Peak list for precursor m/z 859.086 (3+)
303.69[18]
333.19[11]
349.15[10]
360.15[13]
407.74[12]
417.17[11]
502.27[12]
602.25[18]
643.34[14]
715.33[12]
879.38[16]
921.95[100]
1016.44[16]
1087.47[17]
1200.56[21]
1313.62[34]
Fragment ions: 333.19 = y_2, 879.38 = y_7, 1016.44 = y_8, 1087.47 = y_9, 1200.56 = y_10, 1313.62 = y_11, 921.95 = y_16^2, 602.25 = b_7-18, 715.33 = b_8-18, 360.15 = internal PFD, 417.17 = internal PFDG, 643.34 = internal PFDGII
Peptide: GTEGFGAIPFDGIILAHSNESEWK
Estimated confidence: fairly confident
PTMs: none
Monoisotopic mass: 2574.2391 Da
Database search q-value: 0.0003
Order taken from the database: G1-I8, P9-I13, S18-E22, W23-K24

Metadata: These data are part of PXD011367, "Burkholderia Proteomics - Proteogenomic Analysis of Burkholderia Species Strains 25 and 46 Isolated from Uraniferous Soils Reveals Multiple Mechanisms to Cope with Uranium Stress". Sample origin: Burkholderia sp. H5.7(2011). The sample: strain: SRS-46; genome: SAMN08567954; material: cells; treatment: untreated (no uranium); dose: 0 µM uranium; time: 1 day; medium: 4 M medium with 0.04% yeast extract. The digesting enzyme was trypsin. Instrument for these spectra: Q Exactive.